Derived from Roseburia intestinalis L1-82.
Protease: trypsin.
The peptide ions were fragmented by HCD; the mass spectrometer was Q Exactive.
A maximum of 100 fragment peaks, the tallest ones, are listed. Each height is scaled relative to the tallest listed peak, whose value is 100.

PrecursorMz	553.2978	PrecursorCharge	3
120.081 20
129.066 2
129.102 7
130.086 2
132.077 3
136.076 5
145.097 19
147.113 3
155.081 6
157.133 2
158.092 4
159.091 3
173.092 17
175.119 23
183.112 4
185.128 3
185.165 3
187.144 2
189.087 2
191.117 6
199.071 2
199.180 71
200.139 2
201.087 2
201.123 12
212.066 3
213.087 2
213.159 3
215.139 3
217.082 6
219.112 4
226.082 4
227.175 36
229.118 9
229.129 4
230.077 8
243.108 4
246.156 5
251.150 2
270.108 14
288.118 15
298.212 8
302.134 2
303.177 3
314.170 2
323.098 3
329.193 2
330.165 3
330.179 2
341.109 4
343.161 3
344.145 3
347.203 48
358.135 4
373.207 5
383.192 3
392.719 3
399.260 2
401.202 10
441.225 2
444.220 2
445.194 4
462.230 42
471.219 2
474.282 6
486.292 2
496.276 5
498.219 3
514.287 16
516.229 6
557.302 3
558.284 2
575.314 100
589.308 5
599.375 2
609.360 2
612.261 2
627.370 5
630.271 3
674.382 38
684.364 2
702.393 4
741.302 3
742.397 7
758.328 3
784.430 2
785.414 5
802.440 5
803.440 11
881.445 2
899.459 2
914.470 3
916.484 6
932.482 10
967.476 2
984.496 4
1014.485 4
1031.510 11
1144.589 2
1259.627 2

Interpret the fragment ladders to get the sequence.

At charge 3+, a precursor m/z of 553.2978 gives a neutral mass of 1656.872 Da.

The y ladder begins at 19.018 (water plus a proton) and is read from the C-terminus:
y1 175.119: +156.101 = R
y2 246.156: +71.037 = A
y3 347.203: +101.047 = T
y4 462.230: +115.027 = D
y5 575.314: +113.084 = L/I
y6 674.382: +99.068 = V
y7 802.440: +128.058 = Q
y8 916.484: +114.044 = N
y9 1031.510: +115.026 = D
y10 1144.589: +113.079 = L/I
y11 1259.627: +115.038 = D
Gap from the last y ion to MH+: 398.25 = unidentified residues

Starting from a proton (1.007), the b series reads from the N-terminus:
b2 227.175: +226.168 = tentatively L/I + L/I
b3 298.212: +71.037 = A
b4 399.260: +101.048 = T
b5 514.287: +115.027 = D
b6 627.370: +113.083 = L/I
b7 742.397: +115.027 = D
b9 984.496: +242.099 = a gap that may be N + Q (this step gives no order)

Combined: <gap 226.168>ATDLDNQVLDTAR. These steps give only the mass of each gap. L is written for L/I.

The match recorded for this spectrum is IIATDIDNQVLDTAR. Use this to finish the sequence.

- II: calculated 226.168, observed 226.168
Peptide mass: 1656.868 Da (calculated).

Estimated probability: 0.99
Peak assignments: AT-28 internal = 145.097, AT-18 internal = 155.081, IA-28 internal = 157.133, y1-17 = 158.092, AT internal = 173.092, y1 = 175.119, IA internal = 185.128, VL-28 internal = 185.165, TD-28 internal = 189.087, TD-18 internal = 199.071, a2 = 199.180, DI-28 internal = 201.123, VL internal = 213.159, TD internal = 217.082, b2 = 227.175, DI internal = 229.118, y2-17 = 229.129, DN internal = 230.077, NQ internal = 243.108, y2 = 246.156, ATD-18 internal = 270.108, ATD internal = 288.118, b3 = 298.212, y3-18 = 329.193, TDI internal = 330.165, y3-17 = 330.179, IDN internal = 343.161, DID internal = 344.145, y3 = 347.203, DNQ internal = 358.135, y7-18^2 = 392.719, b4 = 399.260, IATD internal = 401.202, y4-18 = 444.220, TDID internal = 445.194, y4 = 462.230, IDNQ internal = 471.219, a5 = 486.292, b5-18 = 496.276, b5 = 514.287, y5-18 = 557.302, y5-17 = 558.284, y5 = 575.314, a6 = 599.375, b6-18 = 609.360, b6 = 627.370, y6 = 674.382, b7 = 742.397, y7-18 = 784.430, y7-17 = 785.414, y7 = 802.440, y8-17 = 899.459, y8 = 916.484, b9-17 = 967.476, b9 = 984.496, y9-17 = 1014.485, y9 = 1031.510, y10 = 1144.589, y11 = 1259.627